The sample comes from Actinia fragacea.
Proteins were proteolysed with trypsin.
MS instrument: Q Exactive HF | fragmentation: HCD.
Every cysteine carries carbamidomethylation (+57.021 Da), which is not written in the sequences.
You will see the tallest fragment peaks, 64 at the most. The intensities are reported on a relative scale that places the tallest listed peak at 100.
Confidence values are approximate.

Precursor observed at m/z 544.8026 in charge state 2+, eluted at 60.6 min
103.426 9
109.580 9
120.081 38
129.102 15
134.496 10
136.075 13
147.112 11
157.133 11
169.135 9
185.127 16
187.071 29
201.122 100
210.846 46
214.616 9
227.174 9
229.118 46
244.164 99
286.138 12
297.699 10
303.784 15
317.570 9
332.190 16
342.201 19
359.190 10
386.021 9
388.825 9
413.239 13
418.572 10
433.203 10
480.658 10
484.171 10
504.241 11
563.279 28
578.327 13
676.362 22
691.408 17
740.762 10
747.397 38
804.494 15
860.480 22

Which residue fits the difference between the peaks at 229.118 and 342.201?
Gap: 113.083 | Match: leucine or isoleucine (L/I) | Residue mass: 113.084

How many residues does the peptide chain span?
Residues: 10.

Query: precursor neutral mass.
Taking the proton mass 1.00728 off the m/z and then multiplying by 2 gives 1087.591 Da.

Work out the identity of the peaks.
ion	m/z
a2	201.12
y2	244.16
b2	229.12
immonium F	120.08
y7	747.40
y5	563.28
y8	860.48
y6	676.36
b3	342.20
int. IA	185.13
y1-H2O	129.10
b4	413.24
int. IA-CO	157.13
y1	147.11
y3	359.19
int. LGFD	433.20
int. II	227.17

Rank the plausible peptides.
DIIALGFDPK
Match confidence: near certain
Probably co-isolated: DAVLLVFANK/2 at m/z 545.32, with b2 187.07, b3 286.14, y3 332.19, y5 578.33, y6 691.41, y7 804.49